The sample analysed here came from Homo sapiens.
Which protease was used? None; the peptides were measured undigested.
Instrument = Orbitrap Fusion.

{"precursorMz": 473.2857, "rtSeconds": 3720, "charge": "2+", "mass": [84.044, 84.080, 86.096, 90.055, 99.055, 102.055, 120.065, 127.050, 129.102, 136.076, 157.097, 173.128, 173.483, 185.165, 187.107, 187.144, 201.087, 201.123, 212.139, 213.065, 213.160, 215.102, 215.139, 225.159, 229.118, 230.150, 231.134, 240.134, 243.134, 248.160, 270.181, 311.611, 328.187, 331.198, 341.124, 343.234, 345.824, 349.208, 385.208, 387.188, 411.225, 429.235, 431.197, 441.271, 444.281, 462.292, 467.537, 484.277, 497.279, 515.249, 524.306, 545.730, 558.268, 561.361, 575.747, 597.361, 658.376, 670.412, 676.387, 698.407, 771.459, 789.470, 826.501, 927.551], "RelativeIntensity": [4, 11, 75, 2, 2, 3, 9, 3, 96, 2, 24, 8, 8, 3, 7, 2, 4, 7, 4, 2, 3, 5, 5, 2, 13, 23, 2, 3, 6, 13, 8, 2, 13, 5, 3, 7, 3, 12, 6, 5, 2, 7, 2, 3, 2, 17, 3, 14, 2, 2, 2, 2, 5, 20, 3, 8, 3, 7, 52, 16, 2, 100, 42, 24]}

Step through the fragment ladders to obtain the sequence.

The precursor at m/z 473.2857 with charge 2+ has a neutral mass of 944.557 Da.

y series, read from the C-terminus, beginning at water plus a proton (19.018):
y1 120.065: +101.047 = T
y2 248.160: +128.095 = K
y3 349.208: +101.048 = T
y4 462.292: +113.084 = L/I
y5 561.361: +99.069 = V
y6 676.387: +115.026 = D
y7 789.470: +113.083 = L/I
From the final y ion to the full peptide (MH+): 156.09 = perhaps R, or G + V (order unknown)

Here is the b series, read from the N-terminus and starting from a proton (1.007):
b? 157.097: +156.090 = perhaps R, or G + V (order unknown)
b? 270.181: +113.084 = L/I
b? 385.208: +115.027 = D
b? 484.277: +99.069 = V
b? 597.361: +113.084 = L/I
b? 698.407: +101.046 = T
b? 826.501: +128.094 = K
Difference between MH+ less water and the last b ion: 101.05 = T

What the steps support is <gap 156.090>LDVLTKT; they leave the rest open. Each L may be isoleucine.

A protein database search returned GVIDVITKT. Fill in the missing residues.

The gap of 156.090 is GV, calculated 156.090.
Whole peptide: calculated 944.554 Da, measured 944.557.

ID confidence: 0.99
Labelled peaks: 789.470: y7; 129.102: a2; 86.096: imm L/I; 676.387: y6; 826.501: b8; 157.097: b2; 230.150: y2-H2O; 561.361: y5; 462.292: y4; 698.407: b7; 484.277: b5; 229.118: internal ID; 328.187: internal VID; 248.160: y2; 349.208: y3; 84.080: imm K-NH3; 120.065: y1; 597.361: b6; 270.181: b3; 429.235: internal DVIT; 343.234: internal ITK; 201.123: internal ID-CO; 187.107: internal DV-CO; 670.412: a7; 385.208: b4; 215.139: internal IT; 215.102: internal DV; 331.198: y3-H2O; 658.376: y6-H2O; 185.165: internal VI-CO; 102.055: y1-H2O; 441.271: internal IDVI; 213.160: internal VI; 771.459: y7-H2O; 187.144: internal IT-CO; 444.281: y4-H2O; 231.134: y2-NH3